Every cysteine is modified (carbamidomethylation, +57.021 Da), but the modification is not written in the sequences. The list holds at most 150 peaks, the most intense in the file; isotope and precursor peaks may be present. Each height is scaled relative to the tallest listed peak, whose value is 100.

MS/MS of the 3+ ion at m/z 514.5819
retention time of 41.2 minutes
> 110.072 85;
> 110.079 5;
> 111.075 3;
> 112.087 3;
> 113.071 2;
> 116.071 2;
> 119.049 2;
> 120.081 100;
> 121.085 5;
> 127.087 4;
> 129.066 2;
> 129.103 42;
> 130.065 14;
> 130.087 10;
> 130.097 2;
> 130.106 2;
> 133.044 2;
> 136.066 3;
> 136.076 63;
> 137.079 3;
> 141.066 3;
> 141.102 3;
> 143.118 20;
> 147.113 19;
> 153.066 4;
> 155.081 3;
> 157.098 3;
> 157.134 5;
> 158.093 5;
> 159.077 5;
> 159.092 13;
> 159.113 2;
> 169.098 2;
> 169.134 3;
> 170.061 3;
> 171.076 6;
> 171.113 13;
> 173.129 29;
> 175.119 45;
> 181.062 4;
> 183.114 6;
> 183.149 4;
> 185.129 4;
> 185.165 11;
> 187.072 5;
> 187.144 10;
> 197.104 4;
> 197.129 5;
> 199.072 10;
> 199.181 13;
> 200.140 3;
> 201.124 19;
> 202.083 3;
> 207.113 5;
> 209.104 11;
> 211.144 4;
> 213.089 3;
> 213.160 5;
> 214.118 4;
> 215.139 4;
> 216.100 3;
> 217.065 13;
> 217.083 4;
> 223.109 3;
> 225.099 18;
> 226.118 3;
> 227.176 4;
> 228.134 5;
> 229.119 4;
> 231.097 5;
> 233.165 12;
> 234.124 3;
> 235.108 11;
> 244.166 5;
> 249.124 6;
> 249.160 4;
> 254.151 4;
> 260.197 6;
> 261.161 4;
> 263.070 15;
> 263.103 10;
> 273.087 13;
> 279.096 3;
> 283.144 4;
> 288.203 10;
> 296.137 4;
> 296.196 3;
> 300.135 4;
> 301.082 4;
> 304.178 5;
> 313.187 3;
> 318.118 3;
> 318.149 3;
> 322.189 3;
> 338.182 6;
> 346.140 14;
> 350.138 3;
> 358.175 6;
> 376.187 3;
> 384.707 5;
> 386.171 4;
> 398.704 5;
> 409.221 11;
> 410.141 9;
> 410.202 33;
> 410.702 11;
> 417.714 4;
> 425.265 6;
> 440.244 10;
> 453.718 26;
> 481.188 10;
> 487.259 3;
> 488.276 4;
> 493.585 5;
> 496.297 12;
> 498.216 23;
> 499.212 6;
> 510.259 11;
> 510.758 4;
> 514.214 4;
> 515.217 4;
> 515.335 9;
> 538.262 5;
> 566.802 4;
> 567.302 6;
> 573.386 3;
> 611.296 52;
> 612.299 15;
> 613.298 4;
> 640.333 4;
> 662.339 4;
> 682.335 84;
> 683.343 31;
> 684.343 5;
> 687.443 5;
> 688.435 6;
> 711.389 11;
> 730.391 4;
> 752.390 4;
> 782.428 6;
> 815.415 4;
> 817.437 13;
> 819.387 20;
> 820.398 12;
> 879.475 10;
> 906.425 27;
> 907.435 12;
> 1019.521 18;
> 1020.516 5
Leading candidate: M(ox)DFILSHALYCR
Posterior probability: 98%
Molecular formula: C68H104N18O19S2 | Calculated mass: 1540.7167 Da | Precursor mass error: +4.7 ppm | Cleavages seen: 9 of 11
Peaks accounted for: 110.072 is Imm-H; 111.075 is Imm-H isotope; 112.087 is Imm-R-NH3; 120.081 is Imm-F; 121.085 is Imm-F isotope; 133.044 is Imm-C(cam); 136.076 is Imm-Y; 137.079 is Imm-Y isotope; 157.134 is int. AL-CO; 158.093 is y1-NH3; 173.129 is int. LS-CO; 175.119 is y1; 183.114 is int. LS-H2O; 185.129 is int. AL; 197.104 is int. SH-CO; 199.072 is b2-CH4SO; 199.181 is int. IL-CO; 201.124 is int. LS; 209.104 is int. HA; 225.099 is int. SH; 227.176 is int. IL; 233.165 is int. FI-CO; 235.108 is int. DF-CO; 261.161 is int. FI; 263.070 is b2; 263.103 is int. DF; 296.137 is int. SHA; 322.189 is int. HAL; 338.182 is int. LSH; 346.140 is b3-CH4SO; 376.187 is int. DFI; 409.221 is int. LSHA; 410.141 is b3; 410.202 is y6++; 410.702 is y6++ isotope; 453.718 is y7++; 481.188 is y3-NH3; 498.216 is y3; 510.259 is y8++; 510.758 is y8++ isotope; 566.802 is y9++; 567.302 is y9++ isotope; 611.296 is y4; 612.299 is y4 isotope; 613.298 is y4 2nd isotope; 640.333 is y10++; 682.335 is y5; 683.343 is y5 isotope; 684.343 is y5 2nd isotope; 819.387 is y6; 906.425 is y7; 907.435 is y7 isotope; 1019.521 is y8; 1020.516 is y8 isotope

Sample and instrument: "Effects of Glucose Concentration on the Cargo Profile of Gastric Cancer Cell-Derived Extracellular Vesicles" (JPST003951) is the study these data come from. Sample organism: Mus musculus. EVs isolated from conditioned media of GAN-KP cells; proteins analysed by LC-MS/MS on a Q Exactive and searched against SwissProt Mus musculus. The proteins were cleaved with trypsin. Mass spectrometer used: Q Exactive.